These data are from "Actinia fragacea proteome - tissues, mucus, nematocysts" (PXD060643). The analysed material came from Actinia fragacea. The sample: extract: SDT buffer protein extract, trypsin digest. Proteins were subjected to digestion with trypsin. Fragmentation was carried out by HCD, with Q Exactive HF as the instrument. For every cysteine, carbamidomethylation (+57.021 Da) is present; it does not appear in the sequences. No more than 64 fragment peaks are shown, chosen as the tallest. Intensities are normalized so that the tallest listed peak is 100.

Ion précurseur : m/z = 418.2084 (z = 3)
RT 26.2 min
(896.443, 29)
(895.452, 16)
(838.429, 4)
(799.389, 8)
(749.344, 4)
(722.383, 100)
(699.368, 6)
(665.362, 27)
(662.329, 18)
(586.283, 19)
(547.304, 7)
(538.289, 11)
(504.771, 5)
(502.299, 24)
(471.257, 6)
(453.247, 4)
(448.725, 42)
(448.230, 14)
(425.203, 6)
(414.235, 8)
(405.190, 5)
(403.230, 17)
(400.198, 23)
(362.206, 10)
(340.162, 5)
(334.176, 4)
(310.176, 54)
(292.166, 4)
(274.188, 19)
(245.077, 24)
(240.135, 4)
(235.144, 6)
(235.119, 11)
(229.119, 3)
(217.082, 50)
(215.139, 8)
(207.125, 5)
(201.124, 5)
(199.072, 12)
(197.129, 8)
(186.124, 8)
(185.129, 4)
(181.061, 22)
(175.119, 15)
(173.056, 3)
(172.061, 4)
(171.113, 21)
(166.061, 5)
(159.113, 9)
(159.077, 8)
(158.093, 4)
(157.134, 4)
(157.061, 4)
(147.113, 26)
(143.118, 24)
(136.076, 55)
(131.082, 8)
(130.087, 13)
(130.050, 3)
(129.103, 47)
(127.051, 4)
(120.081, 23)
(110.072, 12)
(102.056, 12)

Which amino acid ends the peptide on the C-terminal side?
K, lysine.

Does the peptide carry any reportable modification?
Nope.

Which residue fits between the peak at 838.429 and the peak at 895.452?
The match is glycine (G): gap 57.023, residue mass 57.021.

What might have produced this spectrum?
DEIGDGKLDYK
Posterior probability: 99%
Runners-up: -

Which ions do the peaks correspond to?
[(102.056, "E immonium"), (129.103, "y_1-H2O"), (130.087, "y_1-NH3"), (136.076, "Y immonium"), (147.113, "y_1"), (217.082, "a_2"), (245.077, "b_2"), (292.166, "y_2-H2O"), (310.176, "y_2"), (362.206, "y_6^2"), (414.235, "int(DGKL)"), (425.203, "y_3"), (448.230, "y_8^2"), (504.771, "y_9^2"), (538.289, "y_4"), (838.429, "y_7"), (895.452, "y_8")]

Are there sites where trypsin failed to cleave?
No cut occurred after K7, so the count is 1.

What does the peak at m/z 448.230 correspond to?
At m/z 448.230: y_8^2, corresponding to the last 8 residues (GDGKLDYK), charge 2+.

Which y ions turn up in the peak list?
y1, y2, y3, y4, y6, y7, y8 and y9.